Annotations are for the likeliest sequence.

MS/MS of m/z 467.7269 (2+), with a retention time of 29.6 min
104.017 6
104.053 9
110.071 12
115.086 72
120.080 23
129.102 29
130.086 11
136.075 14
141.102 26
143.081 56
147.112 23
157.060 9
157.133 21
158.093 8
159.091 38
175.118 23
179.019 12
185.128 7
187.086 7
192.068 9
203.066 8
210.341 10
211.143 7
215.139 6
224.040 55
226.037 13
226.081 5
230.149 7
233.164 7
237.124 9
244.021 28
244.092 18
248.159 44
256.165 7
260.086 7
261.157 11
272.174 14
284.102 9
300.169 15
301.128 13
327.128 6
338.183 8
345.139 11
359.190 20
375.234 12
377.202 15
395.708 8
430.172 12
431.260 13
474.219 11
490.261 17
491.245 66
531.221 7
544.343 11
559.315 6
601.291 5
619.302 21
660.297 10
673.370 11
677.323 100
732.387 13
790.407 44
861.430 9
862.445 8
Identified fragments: y1 at 175.118 | y3 at 375.234 | y4 at 490.261 | y5 at 619.302 | y6 at 732.387 | b2 at 203.066 | y1-NH3 at 158.093 | y4-NH3 2+ at 237.124 | y5-H2O at 601.291
Candidate sequences:
- SDLEDSLR: 90%
Molecular formula: C37H63N11O17 | Calculated mass: 933.4403 Da | Mass error: -1.2 ppm | Explained intensity: 10% | Backbone bonds with an ion: 5 of 7 | Precursor neutral mass: 933.439 Da

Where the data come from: The sample was digested using trypsin. The data come from Q Exactive HF.